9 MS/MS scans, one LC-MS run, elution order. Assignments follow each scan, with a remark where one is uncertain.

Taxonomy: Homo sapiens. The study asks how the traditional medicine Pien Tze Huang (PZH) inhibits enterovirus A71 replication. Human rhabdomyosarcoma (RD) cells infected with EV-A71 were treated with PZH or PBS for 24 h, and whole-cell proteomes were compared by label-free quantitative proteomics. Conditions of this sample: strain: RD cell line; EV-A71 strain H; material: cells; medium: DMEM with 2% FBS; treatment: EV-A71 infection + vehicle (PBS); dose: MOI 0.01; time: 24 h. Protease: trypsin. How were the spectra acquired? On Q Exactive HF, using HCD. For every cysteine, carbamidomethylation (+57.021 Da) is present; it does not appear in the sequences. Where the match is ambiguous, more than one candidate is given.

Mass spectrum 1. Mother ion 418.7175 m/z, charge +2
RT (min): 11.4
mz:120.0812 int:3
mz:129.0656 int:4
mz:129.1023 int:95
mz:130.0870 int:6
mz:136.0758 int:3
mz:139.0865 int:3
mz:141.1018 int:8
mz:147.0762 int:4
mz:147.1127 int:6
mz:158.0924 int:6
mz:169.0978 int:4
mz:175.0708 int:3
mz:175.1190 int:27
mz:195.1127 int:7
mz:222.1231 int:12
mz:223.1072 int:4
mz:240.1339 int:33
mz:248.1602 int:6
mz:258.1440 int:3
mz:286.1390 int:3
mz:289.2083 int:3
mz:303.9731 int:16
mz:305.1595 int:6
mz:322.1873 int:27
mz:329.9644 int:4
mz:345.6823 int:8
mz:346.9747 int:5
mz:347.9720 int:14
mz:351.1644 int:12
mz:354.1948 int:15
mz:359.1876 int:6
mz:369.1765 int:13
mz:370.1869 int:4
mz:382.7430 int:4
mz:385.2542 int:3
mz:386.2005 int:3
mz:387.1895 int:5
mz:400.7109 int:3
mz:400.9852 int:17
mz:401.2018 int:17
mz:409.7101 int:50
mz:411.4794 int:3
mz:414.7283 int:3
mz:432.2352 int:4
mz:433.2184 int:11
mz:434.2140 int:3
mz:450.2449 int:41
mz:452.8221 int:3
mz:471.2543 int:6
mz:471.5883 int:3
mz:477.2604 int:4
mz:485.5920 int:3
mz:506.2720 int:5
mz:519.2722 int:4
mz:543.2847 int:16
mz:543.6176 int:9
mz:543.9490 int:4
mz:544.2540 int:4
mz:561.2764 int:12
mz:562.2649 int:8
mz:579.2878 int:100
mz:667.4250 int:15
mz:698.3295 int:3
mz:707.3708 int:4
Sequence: EKEVGM(+15.99)K (75%)
Ion assignments:
- y1-H2O, 129.1023
- y1-NH3, 130.0870
- y1, 147.1127
- b2-H2O, 240.1339
- b2, 258.1440
- internal EVG, 286.1390
- y6-NH3++, 345.6823
- y3, 351.1644
- y6++, 354.1948
- a3, 359.1876
- b3-H2O, 369.1765
- b3, 387.1895
- p-H2O++, 409.7101
- y4-NH3, 433.2184
- y4, 450.2449
- b5, 543.2847
- y5-H2O, 561.2764
- y5-NH3, 562.2649
- y5, 579.2878
- y6, 707.3708

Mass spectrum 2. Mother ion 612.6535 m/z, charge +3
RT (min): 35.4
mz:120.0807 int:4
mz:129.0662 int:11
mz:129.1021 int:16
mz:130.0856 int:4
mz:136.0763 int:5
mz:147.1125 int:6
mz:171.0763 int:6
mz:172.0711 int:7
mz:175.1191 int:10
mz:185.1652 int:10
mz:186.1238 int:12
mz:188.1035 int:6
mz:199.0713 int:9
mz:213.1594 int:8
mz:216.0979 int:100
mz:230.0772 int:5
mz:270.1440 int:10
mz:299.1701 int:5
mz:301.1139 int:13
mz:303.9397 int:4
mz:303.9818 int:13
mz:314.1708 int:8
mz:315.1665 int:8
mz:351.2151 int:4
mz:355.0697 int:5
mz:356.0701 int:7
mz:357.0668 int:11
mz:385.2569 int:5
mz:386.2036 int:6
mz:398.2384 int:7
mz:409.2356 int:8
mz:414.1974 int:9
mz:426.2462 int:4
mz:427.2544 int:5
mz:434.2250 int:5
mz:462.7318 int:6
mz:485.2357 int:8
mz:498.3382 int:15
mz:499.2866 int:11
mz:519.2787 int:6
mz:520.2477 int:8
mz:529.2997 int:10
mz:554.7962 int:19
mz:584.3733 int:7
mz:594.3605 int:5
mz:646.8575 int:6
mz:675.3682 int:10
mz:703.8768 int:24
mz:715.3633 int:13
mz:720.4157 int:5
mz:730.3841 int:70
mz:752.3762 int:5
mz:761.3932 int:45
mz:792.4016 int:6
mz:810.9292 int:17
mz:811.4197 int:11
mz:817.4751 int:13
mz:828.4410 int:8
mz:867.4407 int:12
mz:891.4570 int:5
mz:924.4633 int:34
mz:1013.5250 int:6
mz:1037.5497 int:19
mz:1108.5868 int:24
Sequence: no confident match

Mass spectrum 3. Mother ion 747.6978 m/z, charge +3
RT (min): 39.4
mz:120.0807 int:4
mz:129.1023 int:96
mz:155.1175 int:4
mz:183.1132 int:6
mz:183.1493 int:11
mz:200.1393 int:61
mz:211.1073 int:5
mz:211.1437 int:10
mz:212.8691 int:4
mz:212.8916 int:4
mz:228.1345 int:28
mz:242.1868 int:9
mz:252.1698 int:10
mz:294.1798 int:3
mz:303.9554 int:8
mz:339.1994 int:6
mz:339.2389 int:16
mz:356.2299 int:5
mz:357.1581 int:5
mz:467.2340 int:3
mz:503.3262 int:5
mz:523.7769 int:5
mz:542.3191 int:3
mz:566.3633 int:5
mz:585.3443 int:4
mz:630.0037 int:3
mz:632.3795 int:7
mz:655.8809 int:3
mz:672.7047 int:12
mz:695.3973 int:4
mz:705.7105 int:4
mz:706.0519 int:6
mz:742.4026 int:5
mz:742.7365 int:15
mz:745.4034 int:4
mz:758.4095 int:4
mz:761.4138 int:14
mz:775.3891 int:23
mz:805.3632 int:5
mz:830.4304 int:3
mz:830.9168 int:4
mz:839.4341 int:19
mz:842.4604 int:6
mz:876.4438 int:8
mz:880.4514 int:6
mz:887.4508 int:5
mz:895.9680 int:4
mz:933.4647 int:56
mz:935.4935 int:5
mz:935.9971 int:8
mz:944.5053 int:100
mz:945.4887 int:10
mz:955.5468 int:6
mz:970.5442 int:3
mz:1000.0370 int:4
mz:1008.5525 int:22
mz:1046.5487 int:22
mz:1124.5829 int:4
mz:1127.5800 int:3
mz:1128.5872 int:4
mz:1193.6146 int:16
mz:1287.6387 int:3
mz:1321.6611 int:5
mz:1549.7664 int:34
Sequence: VQSCPDPAVYGVVQSGDHIGR (50%)
Ion assignments:
- a2, 200.1393
- b2-NH3, 211.1073
- b2, 228.1345
- y11, 1124.5829
- y12, 1287.6387

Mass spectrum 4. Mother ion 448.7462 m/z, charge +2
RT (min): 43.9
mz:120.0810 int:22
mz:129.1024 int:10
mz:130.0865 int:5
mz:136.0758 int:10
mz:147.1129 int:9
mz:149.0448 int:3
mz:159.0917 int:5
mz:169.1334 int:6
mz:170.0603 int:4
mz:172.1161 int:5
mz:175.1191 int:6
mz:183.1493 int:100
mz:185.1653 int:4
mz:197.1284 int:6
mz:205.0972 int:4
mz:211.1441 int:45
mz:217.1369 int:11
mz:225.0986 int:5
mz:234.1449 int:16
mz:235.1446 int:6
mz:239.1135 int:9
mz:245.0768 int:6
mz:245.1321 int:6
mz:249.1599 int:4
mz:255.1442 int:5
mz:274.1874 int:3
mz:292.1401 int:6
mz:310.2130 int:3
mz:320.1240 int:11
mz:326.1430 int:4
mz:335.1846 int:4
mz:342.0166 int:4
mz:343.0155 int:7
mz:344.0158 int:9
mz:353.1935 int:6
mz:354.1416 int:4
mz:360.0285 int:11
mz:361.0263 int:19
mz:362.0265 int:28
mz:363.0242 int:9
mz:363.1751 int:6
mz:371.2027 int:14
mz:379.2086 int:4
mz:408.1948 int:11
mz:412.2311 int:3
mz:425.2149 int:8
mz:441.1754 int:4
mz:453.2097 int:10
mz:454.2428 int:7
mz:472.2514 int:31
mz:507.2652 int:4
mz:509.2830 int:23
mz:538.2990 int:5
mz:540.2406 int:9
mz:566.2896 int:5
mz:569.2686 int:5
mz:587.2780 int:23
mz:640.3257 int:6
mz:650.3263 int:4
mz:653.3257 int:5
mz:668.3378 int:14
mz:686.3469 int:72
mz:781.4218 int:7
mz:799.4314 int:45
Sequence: unknown
Part of the spectrum fits: MLYVPVMPGHAK, charge 3, m/z 448.24; its peaks: y1 147.1129, b2 245.1321, b3 408.1948, y4 412.2311, b4 507.2652, y5 509.2830, y6 640.3257

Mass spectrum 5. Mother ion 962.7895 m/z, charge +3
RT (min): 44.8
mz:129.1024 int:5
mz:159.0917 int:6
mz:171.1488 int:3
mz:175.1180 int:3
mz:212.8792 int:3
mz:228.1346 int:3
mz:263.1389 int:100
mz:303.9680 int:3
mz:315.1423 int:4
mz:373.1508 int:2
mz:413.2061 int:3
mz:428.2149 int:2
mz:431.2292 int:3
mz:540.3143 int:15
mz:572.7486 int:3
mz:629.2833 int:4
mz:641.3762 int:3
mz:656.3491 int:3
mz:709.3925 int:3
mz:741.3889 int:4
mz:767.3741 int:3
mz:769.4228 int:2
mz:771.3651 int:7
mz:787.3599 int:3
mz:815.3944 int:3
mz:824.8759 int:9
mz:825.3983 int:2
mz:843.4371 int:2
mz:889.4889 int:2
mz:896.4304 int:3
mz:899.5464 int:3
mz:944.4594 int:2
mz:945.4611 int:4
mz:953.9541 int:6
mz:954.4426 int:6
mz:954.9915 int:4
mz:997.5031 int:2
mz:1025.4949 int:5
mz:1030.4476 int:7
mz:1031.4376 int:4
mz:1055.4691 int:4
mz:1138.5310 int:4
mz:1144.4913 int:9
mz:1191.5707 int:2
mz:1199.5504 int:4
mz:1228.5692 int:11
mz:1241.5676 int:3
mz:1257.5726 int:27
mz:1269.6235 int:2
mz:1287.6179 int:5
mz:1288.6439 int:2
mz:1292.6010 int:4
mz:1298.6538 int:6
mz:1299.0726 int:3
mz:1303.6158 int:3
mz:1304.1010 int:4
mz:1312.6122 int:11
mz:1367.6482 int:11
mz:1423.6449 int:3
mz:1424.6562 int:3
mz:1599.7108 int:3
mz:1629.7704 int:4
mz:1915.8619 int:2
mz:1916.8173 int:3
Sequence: not identified

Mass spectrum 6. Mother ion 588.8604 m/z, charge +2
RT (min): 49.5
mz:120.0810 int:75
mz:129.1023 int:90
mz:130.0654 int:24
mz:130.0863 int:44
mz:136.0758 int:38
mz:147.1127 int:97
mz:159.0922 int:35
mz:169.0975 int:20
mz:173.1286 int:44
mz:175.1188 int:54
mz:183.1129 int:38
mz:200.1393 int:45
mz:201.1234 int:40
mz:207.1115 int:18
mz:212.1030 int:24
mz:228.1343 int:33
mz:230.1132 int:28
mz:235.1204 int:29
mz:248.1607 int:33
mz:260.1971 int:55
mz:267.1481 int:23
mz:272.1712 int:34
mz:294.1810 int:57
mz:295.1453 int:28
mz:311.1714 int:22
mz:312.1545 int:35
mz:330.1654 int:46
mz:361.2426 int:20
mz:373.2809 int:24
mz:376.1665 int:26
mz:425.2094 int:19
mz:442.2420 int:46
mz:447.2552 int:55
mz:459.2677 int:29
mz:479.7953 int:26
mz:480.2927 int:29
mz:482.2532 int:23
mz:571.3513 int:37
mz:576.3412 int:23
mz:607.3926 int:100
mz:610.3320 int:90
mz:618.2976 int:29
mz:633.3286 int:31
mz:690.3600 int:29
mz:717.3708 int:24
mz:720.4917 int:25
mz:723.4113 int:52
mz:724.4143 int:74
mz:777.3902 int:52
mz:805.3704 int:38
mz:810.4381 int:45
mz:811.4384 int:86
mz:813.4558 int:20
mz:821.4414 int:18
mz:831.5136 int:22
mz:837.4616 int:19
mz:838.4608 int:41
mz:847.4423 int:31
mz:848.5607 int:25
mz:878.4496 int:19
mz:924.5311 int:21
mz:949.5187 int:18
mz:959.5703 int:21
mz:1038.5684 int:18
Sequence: unknown

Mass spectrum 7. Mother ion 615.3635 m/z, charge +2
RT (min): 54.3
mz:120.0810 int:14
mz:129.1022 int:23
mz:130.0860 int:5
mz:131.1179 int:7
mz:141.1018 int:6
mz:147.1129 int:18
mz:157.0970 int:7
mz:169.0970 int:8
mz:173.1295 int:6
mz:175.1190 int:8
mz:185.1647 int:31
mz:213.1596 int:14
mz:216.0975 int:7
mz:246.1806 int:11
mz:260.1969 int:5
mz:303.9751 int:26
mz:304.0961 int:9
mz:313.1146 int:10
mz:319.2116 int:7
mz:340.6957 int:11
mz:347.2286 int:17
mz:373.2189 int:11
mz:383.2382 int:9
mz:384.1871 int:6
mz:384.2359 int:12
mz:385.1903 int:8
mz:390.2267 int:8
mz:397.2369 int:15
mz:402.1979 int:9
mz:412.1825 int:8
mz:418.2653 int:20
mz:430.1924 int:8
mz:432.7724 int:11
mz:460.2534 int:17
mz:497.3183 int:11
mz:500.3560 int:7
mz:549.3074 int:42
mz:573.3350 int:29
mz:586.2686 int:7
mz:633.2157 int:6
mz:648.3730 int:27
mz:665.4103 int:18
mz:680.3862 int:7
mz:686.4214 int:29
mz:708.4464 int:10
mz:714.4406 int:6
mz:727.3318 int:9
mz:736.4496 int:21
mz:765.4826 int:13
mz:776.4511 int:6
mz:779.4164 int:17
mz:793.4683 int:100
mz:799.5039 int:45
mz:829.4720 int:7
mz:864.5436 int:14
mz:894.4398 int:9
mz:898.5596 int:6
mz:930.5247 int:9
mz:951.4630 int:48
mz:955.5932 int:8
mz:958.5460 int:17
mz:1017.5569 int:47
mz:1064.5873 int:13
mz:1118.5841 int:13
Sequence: VLSTDVDVILR (90%)
Ion assignments:
- y1, 175.1190
- a2, 185.1647
- b2, 213.1596
- y4, 500.3560
- y7, 829.4720
- y8, 930.5247
- y9, 1017.5569
Probably co-isolated: LNRLPAAGVGDMVMATVK, charge 3, m/z 615.00; its peaks: y1 147.1129, y2 246.1806, y3 347.2286, b3 384.2359, y4 418.2653, b4 497.3183, y5 549.3074, y6 648.3730, b6 665.4103, b7 736.4496, y7 779.4164, b8 793.4683, y8 894.4398, y9 951.4630, b11 1064.5873

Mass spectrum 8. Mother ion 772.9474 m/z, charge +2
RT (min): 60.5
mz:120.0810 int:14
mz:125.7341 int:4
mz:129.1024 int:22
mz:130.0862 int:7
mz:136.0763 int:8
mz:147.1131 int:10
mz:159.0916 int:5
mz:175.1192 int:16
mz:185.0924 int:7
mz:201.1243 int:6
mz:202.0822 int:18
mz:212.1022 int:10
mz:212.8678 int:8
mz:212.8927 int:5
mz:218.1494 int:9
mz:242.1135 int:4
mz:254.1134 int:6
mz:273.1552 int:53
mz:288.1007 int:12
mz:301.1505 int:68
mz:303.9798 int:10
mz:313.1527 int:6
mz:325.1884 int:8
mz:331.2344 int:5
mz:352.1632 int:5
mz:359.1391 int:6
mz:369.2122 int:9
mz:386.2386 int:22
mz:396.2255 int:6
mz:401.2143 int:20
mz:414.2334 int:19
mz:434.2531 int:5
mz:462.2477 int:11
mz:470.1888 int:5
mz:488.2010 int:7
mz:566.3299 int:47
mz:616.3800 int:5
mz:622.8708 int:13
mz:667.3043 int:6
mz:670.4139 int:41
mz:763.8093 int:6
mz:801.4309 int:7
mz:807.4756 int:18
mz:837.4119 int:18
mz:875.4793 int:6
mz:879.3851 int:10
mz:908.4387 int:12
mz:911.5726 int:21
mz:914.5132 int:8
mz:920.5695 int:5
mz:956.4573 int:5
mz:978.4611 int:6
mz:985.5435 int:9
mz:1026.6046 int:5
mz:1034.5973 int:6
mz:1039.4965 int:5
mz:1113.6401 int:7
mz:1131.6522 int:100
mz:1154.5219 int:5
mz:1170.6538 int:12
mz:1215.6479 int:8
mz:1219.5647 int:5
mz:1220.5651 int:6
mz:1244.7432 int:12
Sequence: no reliable match

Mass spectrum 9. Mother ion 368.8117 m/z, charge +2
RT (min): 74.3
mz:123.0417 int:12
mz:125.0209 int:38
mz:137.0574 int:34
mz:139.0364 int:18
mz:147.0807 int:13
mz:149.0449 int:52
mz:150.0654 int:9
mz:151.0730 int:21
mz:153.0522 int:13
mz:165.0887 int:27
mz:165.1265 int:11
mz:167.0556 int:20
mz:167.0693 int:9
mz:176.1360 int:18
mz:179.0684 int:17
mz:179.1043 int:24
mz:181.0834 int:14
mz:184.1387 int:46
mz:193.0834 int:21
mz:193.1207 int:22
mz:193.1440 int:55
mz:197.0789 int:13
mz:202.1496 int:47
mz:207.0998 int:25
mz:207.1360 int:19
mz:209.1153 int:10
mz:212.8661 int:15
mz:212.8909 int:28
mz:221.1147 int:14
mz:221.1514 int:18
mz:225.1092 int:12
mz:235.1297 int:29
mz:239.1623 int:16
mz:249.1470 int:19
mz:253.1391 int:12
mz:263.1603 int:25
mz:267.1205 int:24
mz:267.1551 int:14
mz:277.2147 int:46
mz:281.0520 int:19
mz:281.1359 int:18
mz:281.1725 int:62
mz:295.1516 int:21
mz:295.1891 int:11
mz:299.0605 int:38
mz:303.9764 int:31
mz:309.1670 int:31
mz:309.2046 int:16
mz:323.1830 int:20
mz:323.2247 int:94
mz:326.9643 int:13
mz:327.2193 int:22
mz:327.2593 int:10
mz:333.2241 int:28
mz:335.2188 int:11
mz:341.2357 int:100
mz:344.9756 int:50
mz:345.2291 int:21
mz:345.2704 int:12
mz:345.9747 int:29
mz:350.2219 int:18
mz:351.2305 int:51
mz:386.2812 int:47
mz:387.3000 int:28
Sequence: no confident match